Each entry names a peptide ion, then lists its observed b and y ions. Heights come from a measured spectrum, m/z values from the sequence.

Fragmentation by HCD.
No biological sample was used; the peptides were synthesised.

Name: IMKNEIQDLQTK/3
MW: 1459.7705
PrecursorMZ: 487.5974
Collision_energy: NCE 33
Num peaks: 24
147.1128 21 y1
245.1318 15 b2
245.1552 2 y4++
248.1605 65 y2
308.6598 11 b5++
366.6980 2 y6++
373.2268 4 b3
376.2191 28 y3
423.2400 2 y7++
486.7446 3 b8++
487.2697 14 b4
489.3031 63 y4
604.3301 96 y5
608.8303 67 y10++
616.3123 75 b5
657.8397 2 b11++
674.3505 52 y11++
729.3964 11 b6
732.3887 100 y6
845.4727 30 y7
972.4819 5 b8
974.5153 21 y8
1088.5582 65 y9
1216.6532 2 y10

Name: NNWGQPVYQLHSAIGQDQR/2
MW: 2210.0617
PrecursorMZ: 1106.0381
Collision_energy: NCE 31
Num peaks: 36
175.1190 10 y1
229.0931 52 b2
303.1775 100 y2
415.1725 42 b3
418.2045 8 y3
472.1939 23 b4
546.2631 5 y4
600.2525 17 b5
603.2845 49 y5
626.8233 1 y11++
697.3052 2 b6
708.3549 8 y12++
716.3686 19 y6
787.4057 23 y7
796.3737 5 b7
806.4155 45 y14++
870.4448 4 y15++
874.4377 54 y8
898.9556 10 y16++
959.4370 3 b8
991.9952 12 y17++
1011.4966 62 y9
1049.0167 4 y18++
1124.5807 35 y10
1200.5796 3 b10
1252.6393 23 y11
1337.6385 6 b11
1415.7026 33 y12
1424.6705 3 b12
1495.7076 5 b13
1514.7710 6 y13
1608.7917 4 b14
1611.8237 82 y14
1739.8823 3 y15
1796.9038 12 y16
1908.8987 5 b17

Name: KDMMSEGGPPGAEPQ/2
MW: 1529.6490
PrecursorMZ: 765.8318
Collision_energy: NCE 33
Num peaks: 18
147.0764 28 y1
244.1292 100 y2
373.1718 1 y3
375.1697 1 b3
444.2089 1 y4
467.1939 1 b9++
506.2101 2 b4
544.2310 1 b11++
593.2422 1 b5
598.2831 2 y6
695.3359 6 y7
722.2848 3 b6
779.3062 2 b7
836.3277 6 b8
933.3805 2 b9
1087.4547 1 b11
1158.4918 5 b12
1287.5344 9 y13

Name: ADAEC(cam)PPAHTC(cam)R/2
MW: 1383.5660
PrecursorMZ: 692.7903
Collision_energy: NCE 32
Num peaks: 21
175.1190 1 y1
187.0713 8 b2
258.1085 15 b3
335.1496 2 y2
371.1767 8 y6++
387.1510 15 b4
419.7031 55 y7++
436.1973 7 y3
499.7184 17 y8++
547.1817 6 b5
564.2397 1 y9++
573.2562 7 y4
599.7582 9 y10++
644.2933 3 y5
657.2717 1 y11++
741.3461 29 y6
838.3988 100 y7
949.3832 1 b9
998.4295 24 y8
1127.4720 3 y9
1198.5092 1 y10

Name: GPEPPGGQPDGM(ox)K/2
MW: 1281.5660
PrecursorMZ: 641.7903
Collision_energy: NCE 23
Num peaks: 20
147.1128 1 y1
155.0815 6 b2
284.1241 16 b3
351.1697 3 y3
381.1768 2 b4
451.7055 2 y9++
500.2318 100 y10++
535.2511 1 b6
563.2494 7 y5
564.7531 2 y11++
613.2795 1 y12++
691.3079 1 y6
720.3311 3 b8
748.3294 1 y7
805.3509 1 y8
902.4036 7 y9
932.4108 2 b10
999.4564 19 y10
1128.4990 1 y11
1136.4677 1 b12

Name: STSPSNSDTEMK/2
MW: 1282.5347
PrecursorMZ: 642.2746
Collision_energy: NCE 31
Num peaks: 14
147.1128 12 y1
189.0870 14 b2
276.1190 2 b3
278.1533 17 y2
407.1959 3 y3
504.7188 100 y9++
508.2436 13 y4
548.2348 50 y10++
623.2705 6 y5
710.3026 15 y6
824.3455 17 y7
911.3775 32 y8
1008.4302 69 y9
1095.4623 26 y10

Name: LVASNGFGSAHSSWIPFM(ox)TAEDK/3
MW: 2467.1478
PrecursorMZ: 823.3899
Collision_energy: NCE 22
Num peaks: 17
147.1128 3 y1
213.1598 25 b2
284.1969 7 b3
371.2289 2 b4
477.7155 16 y8++
534.2575 3 y9++
701.3309 7 b14++
757.8730 16 b15++
818.3772 4 y14++
890.4040 17 y16++
954.4237 35 y8
963.9382 3 y17++
992.4489 17 y18++
1049.4703 10 y19++
1092.9863 24 y20++
1128.5049 100 y21++
1178.0392 6 y22++

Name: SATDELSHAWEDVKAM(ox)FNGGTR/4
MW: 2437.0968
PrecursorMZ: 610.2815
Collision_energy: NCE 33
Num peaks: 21
159.0764 63 b2
175.1190 18 y1
390.2096 11 y4
499.2478 17 y9++
504.2525 11 y5
548.7820 49 y10++
578.9387 24 y15+++
606.2955 40 y11++
645.6441 15 y17+++
651.3209 27 y6
670.8168 19 y12++
688.6583 29 y18+++
721.6531 8 b20+++
727.0006 60 y19+++
760.6832 100 y20+++
763.8564 31 y13++
784.3622 15 y21+++
798.3563 17 y7
799.3750 23 y14++
869.3934 38 y8
911.4205 15 y16++

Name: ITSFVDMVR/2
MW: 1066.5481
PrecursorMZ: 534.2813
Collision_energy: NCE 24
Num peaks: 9
175.1190 4 y1
215.1390 38 b2
427.2155 2 y7++
477.7393 3 y8++
520.2548 17 y4
619.3232 24 y5
766.3916 16 y6
853.4236 100 y7
954.4713 28 y8

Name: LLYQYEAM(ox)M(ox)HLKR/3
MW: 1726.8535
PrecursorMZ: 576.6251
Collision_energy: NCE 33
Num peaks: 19
175.1190 61 y1
227.1754 81 b2
277.1821 4 y4++
303.2139 25 y2
390.2387 7 b3
416.2980 16 y3
424.2175 4 y6++
459.7361 27 y7++
524.2573 26 y8++
553.3569 22 y4
605.7890 100 y9++
669.8183 36 y10++
700.3923 11 y5
751.3500 75 y11++
807.8920 13 y12++
847.4277 7 y6
918.4648 25 y7
1047.5074 15 y8
1210.5707 16 y9

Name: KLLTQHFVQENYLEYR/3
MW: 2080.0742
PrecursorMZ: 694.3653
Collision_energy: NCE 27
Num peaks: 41
175.1190 13 y1
242.1863 17 b2
290.6581 2 y4++
338.1823 68 y2
355.2704 11 b3
361.2214 50 b6++
372.1898 3 y5++
429.2112 1 y6++
434.7556 90 b7++
456.3181 4 b4
467.2249 37 y3
484.2898 56 b8++
493.7325 2 y7++
548.3191 55 b9++
557.7618 14 y8++
580.3090 69 y4
584.3766 12 b5
607.2960 4 y9++
612.8404 42 b10++
669.8619 44 b11++
680.8303 5 y10++
721.4355 56 b6
743.3723 50 y5
749.3597 33 y11++
751.3936 29 b12++
807.9355 8 b13++
813.3890 5 y12++
857.4152 60 y6
863.9128 36 y13++
868.5040 16 b7
872.4568 13 b14++
920.4548 100 y14++
967.5724 28 b8
976.9969 83 y15++
986.4578 66 y7
1095.6310 5 b9
1114.5164 82 y8
1213.5848 42 y9
1338.7164 1 b11
1360.6532 14 y10
1497.7122 4 y11

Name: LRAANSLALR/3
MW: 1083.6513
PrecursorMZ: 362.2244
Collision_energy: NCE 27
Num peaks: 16
175.1190 20 y1
180.1237 2 y3++
236.6657 1 y4++
263.6584 2 b5++
270.1924 3 b2
288.2030 19 y2
307.1745 5 b6++
359.2401 100 y3
412.2667 10 b4
472.3242 14 y4
486.2909 2 y9++
526.3096 20 b5
559.3562 7 y5
613.3416 32 b6
673.3992 1 y6
726.4257 2 b7